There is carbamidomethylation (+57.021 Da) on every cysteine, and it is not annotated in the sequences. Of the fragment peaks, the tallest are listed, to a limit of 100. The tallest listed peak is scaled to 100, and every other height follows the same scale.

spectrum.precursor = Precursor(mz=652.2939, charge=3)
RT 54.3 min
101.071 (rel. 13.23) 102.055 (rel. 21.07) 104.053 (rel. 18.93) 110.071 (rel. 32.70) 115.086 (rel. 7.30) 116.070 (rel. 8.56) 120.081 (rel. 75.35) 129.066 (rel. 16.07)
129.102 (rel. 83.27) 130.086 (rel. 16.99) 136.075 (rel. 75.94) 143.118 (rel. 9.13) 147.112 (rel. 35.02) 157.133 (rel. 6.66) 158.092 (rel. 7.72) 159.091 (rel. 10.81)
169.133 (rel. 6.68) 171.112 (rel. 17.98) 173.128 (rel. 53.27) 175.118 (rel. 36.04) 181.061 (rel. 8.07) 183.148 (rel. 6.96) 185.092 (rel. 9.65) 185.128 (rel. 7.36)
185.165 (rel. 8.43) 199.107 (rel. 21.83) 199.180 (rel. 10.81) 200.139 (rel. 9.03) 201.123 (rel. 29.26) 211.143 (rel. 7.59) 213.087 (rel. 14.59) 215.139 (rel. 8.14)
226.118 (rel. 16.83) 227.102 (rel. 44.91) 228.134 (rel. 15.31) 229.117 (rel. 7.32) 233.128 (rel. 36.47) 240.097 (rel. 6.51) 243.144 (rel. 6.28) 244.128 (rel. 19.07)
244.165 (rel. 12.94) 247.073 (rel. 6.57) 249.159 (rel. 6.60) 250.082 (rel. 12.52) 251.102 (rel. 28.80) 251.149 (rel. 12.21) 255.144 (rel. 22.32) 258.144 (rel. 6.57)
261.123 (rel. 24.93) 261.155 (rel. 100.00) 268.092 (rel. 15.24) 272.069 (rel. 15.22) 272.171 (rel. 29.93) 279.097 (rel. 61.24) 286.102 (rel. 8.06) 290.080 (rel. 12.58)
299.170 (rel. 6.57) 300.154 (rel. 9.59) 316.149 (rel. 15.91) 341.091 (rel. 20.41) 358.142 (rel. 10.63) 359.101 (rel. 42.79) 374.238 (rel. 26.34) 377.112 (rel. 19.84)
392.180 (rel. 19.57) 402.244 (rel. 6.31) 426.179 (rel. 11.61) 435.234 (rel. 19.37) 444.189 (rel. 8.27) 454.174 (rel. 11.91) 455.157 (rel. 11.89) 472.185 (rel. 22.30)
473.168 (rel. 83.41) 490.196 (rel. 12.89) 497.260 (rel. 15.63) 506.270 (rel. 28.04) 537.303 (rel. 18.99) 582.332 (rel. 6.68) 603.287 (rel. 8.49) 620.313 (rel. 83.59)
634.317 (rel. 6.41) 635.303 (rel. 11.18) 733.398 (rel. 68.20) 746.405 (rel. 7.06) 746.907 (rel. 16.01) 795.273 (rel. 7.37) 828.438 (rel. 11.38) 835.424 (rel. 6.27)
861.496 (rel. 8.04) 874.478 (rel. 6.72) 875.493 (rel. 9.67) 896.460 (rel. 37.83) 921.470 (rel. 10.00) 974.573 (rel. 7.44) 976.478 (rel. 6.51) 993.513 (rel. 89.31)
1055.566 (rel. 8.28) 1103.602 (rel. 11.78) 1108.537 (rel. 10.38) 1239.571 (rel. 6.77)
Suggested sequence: ECSIPEMDPYLNAYPR
Probability: 99%
Calculated mass: 1953.8601 Da; Mass error: -0.1 ppm; Precursor neutral mass: 1953.860 Da; Residues the ladder does not order: E1-C2, P5-E6
Peak assignments: 102.055 (a1), 104.053 (Imm-M), 136.075 (Imm-Y), 158.092 (y1-NH3), 175.118 (y1), 255.144 (y2-NH3), 272.069 (b2-H2O), 272.171 (y2), 290.080 (b2), 299.170 (internal-LNA), 358.142 (internal-PEM), 359.101 (b3-H2O), 377.112 (b3), 435.234 (y3), 472.185 (b4-H2O), 473.168 (internal-PEMD), 490.196 (b4), 497.260 (y8^2+), 506.270 (y4), 603.287 (y5-NH3), 620.313 (y5), 733.398 (y6), 896.460 (y7), 976.478 (y8-NH3), 993.513 (y8), 1108.537 (y9), 1239.571 (y10)

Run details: Enzyme used for proteolysis: trypsin. Which instrument? Q Exactive HF-X.